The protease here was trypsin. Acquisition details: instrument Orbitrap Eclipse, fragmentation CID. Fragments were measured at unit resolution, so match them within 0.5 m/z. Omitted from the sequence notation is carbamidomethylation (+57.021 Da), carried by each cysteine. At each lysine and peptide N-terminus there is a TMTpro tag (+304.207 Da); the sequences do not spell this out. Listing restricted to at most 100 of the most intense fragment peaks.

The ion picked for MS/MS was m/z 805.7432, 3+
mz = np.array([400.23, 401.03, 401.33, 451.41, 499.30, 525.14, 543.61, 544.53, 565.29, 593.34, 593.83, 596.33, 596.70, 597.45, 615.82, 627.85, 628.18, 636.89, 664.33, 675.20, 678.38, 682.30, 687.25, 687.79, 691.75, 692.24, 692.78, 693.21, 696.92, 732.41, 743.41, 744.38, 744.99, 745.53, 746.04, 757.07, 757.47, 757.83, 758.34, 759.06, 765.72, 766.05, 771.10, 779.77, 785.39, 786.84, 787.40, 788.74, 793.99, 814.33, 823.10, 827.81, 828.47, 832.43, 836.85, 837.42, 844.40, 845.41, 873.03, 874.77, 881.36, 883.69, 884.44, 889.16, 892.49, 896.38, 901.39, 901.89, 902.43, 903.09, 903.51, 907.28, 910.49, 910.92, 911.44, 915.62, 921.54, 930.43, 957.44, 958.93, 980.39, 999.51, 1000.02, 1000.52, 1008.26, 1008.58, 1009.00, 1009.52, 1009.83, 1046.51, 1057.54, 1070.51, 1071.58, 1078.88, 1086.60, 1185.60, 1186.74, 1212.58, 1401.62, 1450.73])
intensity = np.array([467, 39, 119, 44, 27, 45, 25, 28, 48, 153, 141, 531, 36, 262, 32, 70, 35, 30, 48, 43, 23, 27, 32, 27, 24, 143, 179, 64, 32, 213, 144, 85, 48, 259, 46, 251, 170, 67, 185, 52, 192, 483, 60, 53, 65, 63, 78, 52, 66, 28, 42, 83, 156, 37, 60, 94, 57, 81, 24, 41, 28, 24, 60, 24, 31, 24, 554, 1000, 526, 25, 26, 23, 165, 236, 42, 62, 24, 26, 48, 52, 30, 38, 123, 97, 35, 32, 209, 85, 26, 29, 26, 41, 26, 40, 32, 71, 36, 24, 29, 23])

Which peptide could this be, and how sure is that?
GYPDGYEVSELGTFPVPGAR
Est. probability: 99%
Also possible: none

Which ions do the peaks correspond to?
y4 (400.23), y4 M+1 (401.03), y5 (499.30), b8++ (593.34), y6 (596.33), y12++ (615.82), b10-H2O++ (692.24), y7 (743.41), y7 M+1 (744.38), b11++ (758.34), b13-H2O++ (827.81), y8 (844.40), y9-NH3 (884.44), y9 (901.39), b14-H2O++ (901.89), b14++ (910.92), b6 (957.44), b15++ (958.93), b16++ (1009.00), b7 (1086.60), b8 (1185.60), b8 M+1 (1186.74), b10 (1401.62)

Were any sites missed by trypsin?
None were missed.